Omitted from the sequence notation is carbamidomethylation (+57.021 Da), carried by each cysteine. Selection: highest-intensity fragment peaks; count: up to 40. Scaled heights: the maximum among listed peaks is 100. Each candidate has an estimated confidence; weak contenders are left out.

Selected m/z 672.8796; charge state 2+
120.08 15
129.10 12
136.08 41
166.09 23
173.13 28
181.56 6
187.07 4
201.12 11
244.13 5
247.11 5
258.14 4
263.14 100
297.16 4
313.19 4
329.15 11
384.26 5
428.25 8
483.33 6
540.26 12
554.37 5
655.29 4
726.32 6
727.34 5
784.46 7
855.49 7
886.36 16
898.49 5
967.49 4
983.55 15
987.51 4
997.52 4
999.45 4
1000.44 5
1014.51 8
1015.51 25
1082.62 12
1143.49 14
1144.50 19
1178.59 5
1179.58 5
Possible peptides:
* LAKAVATEAQVPF: confident, 99%
Calculated mass: 1343.7449 Da
Protein match: Mitochondrial inner membrane m-AAA protease component paraplegin (SPG7, Q9UQ90)
Protein positions: 358-370
Residues whose order the peaks leave open: L1-A4, T7-E8
Annotated peaks: 120.08 (F immonium); 166.09 (y1); 263.14 (y2); 384.26 (b4); 428.25 (b9++); 483.33 (b5); 554.37 (b6); 784.46 (b8); 855.49 (b9); 983.55 (b10); 1015.51 (y10-NH3); 1082.62 (b11)

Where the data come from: The sample originates from Homo sapiens. The digesting enzyme was chymotrypsin. The fragmentation method was HCD, and the measurements were made on Orbitrap Eclipse.